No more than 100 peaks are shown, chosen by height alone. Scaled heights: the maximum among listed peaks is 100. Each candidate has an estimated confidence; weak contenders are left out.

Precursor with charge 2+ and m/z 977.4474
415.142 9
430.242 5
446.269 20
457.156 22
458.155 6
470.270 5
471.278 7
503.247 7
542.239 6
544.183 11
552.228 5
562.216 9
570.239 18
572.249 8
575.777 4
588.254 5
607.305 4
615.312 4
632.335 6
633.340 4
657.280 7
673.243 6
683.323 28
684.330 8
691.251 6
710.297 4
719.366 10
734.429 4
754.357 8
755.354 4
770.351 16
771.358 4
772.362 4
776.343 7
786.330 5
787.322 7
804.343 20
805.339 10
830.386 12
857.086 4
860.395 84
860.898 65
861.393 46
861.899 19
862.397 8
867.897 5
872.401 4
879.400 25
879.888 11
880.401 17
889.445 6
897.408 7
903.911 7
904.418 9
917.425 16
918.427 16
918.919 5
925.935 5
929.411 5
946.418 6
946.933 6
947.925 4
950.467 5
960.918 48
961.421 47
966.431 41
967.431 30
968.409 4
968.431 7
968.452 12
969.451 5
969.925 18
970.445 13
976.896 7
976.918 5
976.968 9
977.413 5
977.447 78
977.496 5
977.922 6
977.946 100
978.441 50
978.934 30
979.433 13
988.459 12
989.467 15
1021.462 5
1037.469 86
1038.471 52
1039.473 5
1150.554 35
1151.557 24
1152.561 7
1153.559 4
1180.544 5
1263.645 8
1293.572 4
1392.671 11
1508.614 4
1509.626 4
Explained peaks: 446.27 is y4, 632.34 is y6 +AD, 719.37 is y7 +S, 879.40 is y8 +C[+57.0215], 966.43 is y9 +S, 1037.47 is y10 +A, 1150.55 is y11 +L, 575.78 is y11^2+, 1263.65 is y12 +L, 1392.67 is y13 +E, 754.36 is y14^2+ +D, 860.40 is y16^2+ +PD, 903.91 is y17^2+ +S, 562.22 is b5, 691.25 is b6 +E, 804.34 is b7 +L, 917.43 is b8 +L, 988.46 is b9 +A, 1508.61 is b14, 615.31 is y6-17, 673.24 is b6-18, 786.33 is b7-18, 970.45 is b9-18, 776.34 is a7, 968.45 is prec-18^2+, 977.45 is prec^2+, 415.14 is internal-SPDD, 457.16 is internal-PDDE, 570.24 is internal-PDDEL, 683.32 is internal-PDDELL, 458.16 is internal-PDDE M+1, 633.34 is y6 M+1, 684.33 is internal-PDDELL M+1, 805.34 is b7 M+1, 860.90 is y16^2+ M+1, 861.39 is y16^2+ M+2, 861.90 is y16^2+ M+3, 880.40 is y8 M+1, 904.42 is y17^2+ M+1, 918.43 is b8 M+1, 967.43 is y9 M+1, 968.43 is y9 M+2, 977.95 is prec^2+ M+1, 978.44 is prec^2+ M+2, 978.93 is prec^2+ M+3, 1038.47 is y10 M+1, 1039.47 is y10 M+2, 1151.56 is y11 M+1, 1152.56 is y11 M+2, 1153.56 is y11 M+3, 1509.63 is b14 M+1
Top hit: FSPDDELLASC[+57.0215]SADGTLR, secure, 99%
Elemental formula: C81H128N22O32S; Bonds covered: 12 of 17; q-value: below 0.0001; Source protein: Apoptotic protease-activating factor 1 (Apaf1, O88879); Residues: 751-768

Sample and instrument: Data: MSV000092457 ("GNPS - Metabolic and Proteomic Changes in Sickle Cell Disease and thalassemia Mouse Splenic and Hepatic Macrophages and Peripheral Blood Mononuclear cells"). The sample material stems from Mus musculus. The study asks how macrophage metabolism and proteome are reprogrammed in two mouse models of beta-globin disorders: Berkeley sickle cell mice (Berk-ss) and beta-thalassemia mice (Hbbth3/+). Both are compared with background C57BL6/J mice. Spleen macrophages, liver macrophages and peripheral blood mononuclear cells were profiled by metabolomics and proteomics. Sample details: material: spleen macrophages; health: beta-thalassemia; genotype: Hbbth3/+ (heterozygous beta1/beta2 globin deletion). The proteins had been digested by trypsin. Instrument used: timsTOF Pro 2.